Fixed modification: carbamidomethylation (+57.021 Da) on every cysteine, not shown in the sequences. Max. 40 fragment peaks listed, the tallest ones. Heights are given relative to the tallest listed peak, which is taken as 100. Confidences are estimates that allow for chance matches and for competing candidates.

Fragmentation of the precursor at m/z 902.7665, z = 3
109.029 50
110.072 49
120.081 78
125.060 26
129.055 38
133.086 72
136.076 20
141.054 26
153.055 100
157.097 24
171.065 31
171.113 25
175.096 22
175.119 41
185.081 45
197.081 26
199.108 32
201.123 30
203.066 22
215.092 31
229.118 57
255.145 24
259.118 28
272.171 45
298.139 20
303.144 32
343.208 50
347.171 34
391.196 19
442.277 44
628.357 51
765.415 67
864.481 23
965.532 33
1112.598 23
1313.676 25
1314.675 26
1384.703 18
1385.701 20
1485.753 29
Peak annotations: 175.119 (y1+ +R) | 272.171 (y2+ +P) | 343.208 (y3+ +A) | 442.277 (y4+ +V) | 628.357 (y5+ +W) | 765.415 (y6+ +H) | 864.481 (y7+ +V) | 965.532 (y8+ +T) | 1112.598 (y9+ +F) | 1313.676 (y11+ +NS) | 1384.703 (y12+ +A) | 1485.753 (y13+ +T) | 229.118 (b2+ +LD) | 255.145 (y2-NH3+) | 298.139 (b3-H2O+) | 201.123 (a2+) | 171.113 (int VA) | 199.108 (int PT) | 203.066 (int DS) | 110.072 (imm. H) | 120.081 (imm. F) | 1314.675 (y11+ M+1) | 1385.701 (y12+ M+1)
Candidates, best first:
1. LDSPTGFDSSDVTANSFTVHWVAPR, 0.99
Chemical formula: C120H176N32O40; Monoisotopic mass: 2705.2722 Da; Precursor mass error: +2.0 ppm; Intensity explained: 57%; Bond coverage: 13 of 24; Protein's organism: Rattus norvegicus; Observed mass: 2705.278 Da; Residues the ladder does not order: L1-D2, S3-V12, N15-S16

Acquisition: This one is from Rattus norvegicus. Sample details: method: nanoLC-MS/MS, data-dependent acquisition, label-free. Cleavage enzyme: trypsin.